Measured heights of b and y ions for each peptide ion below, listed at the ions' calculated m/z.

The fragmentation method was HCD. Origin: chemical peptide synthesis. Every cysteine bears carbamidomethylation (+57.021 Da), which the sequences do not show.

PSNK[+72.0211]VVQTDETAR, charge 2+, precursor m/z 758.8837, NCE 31
MZ=175.119, height=15, ion=y1
MZ=185.092, height=13, ion=b2
MZ=246.156, height=4, ion=y2
MZ=299.135, height=16, ion=b3
MZ=347.204, height=4, ion=y3
MZ=349.198, height=1, ion=b6^2
MZ=410.693, height=1, ion=y7^2
MZ=476.246, height=18, ion=y4
MZ=499.251, height=55, ion=b4
MZ=585.786, height=1, ion=b10^2
MZ=591.273, height=15, ion=y5
MZ=598.320, height=28, ion=b5
MZ=609.820, height=2, ion=y10^2
MZ=666.841, height=1, ion=y11^2
MZ=692.321, height=30, ion=y6
MZ=697.388, height=13, ion=b6
MZ=710.357, height=1, ion=y12^2
MZ=820.380, height=57, ion=y7
MZ=825.446, height=1, ion=b7
MZ=919.448, height=100, ion=y8
MZ=926.494, height=1, ion=b8
MZ=1018.516, height=49, ion=y9
MZ=1041.521, height=1, ion=b9
MZ=1218.632, height=16, ion=y10
MZ=1271.611, height=1, ion=b11
MZ=1332.675, height=8, ion=y11
MZ=1342.649, height=1, ion=b12
MZ=1419.707, height=10, ion=y12

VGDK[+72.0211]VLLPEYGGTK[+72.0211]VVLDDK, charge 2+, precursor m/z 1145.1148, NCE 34
MZ=147.113, height=18, ion=y1
MZ=262.140, height=16, ion=y2
MZ=272.124, height=8, ion=b3
MZ=472.240, height=59, ion=b4
MZ=490.251, height=17, ion=y4
MZ=571.309, height=23, ion=b5
MZ=589.319, height=18, ion=y5
MZ=684.393, height=26, ion=b6
MZ=1103.594, height=12, ion=y10
MZ=1266.658, height=16, ion=y11
MZ=1492.753, height=100, ion=y13
MZ=1605.837, height=14, ion=y14

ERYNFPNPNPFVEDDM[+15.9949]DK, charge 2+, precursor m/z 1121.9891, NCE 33
MZ=147.113, height=23, ion=y1
MZ=409.175, height=26, ion=y3
MZ=524.202, height=16, ion=y4
MZ=639.229, height=15, ion=y5
MZ=710.326, height=39, ion=b5
MZ=768.272, height=19, ion=y6
MZ=807.378, height=18, ion=b6
MZ=921.421, height=80, ion=b7
MZ=1111.461, height=18, ion=y9
MZ=1132.517, height=100, ion=b9
MZ=1322.557, height=14, ion=y11
MZ=1475.707, height=31, ion=b12
MZ=1719.776, height=19, ion=b14

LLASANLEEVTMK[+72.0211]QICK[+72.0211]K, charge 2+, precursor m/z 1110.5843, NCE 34
MZ=147.113, height=82, ion=y1
MZ=227.175, height=100, ion=b2
MZ=298.213, height=26, ion=b3
MZ=347.229, height=52, ion=y2
MZ=570.325, height=36, ion=b6

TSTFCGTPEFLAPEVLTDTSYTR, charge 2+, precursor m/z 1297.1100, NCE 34
MZ=175.119, height=14, ion=y1
MZ=189.087, height=3, ion=b2
MZ=276.167, height=4, ion=y2
MZ=526.262, height=4, ion=y4
MZ=627.310, height=40, ion=y5
MZ=742.337, height=9, ion=y6
MZ=843.384, height=13, ion=y7
MZ=956.468, height=18, ion=y8
MZ=1055.537, height=13, ion=y9
MZ=1281.632, height=100, ion=y11
MZ=1352.669, height=54, ion=y12
MZ=1465.753, height=18, ion=y13
MZ=1612.822, height=14, ion=y14
MZ=1838.917, height=48, ion=y16

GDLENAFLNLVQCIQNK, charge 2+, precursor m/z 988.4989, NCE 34
MZ=147.113, height=13, ion=y1
MZ=173.056, height=6, ion=b2
MZ=261.156, height=63, ion=y2
MZ=286.140, height=43, ion=b3
MZ=389.214, height=56, ion=y3
MZ=415.182, height=16, ion=b4
MZ=502.298, height=47, ion=y4
MZ=529.225, height=8, ion=b5
MZ=600.262, height=44, ion=b6
MZ=615.337, height=1, ion=y10^2
MZ=662.329, height=97, ion=y5
MZ=747.331, height=13, ion=b7
MZ=790.388, height=100, ion=y6
MZ=860.415, height=7, ion=b8
MZ=889.456, height=86, ion=y7
MZ=974.458, height=4, ion=b9
MZ=1002.540, height=46, ion=y8
MZ=1087.542, height=8, ion=b10
MZ=1116.583, height=97, ion=y9
MZ=1186.610, height=4, ion=b11
MZ=1229.667, height=81, ion=y10
MZ=1376.735, height=62, ion=y11
MZ=1447.773, height=20, ion=y12
MZ=1561.816, height=14, ion=y13
MZ=1690.858, height=1, ion=y14

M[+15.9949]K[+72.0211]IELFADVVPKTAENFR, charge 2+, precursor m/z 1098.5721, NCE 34
MZ=175.119, height=100, ion=y1
MZ=322.187, height=27, ion=y2
MZ=348.159, height=20, ion=b2
MZ=436.230, height=45, ion=y3
MZ=565.273, height=23, ion=y4
MZ=636.310, height=43, ion=y5
MZ=737.358, height=40, ion=y6
MZ=1735.901, height=21, ion=y15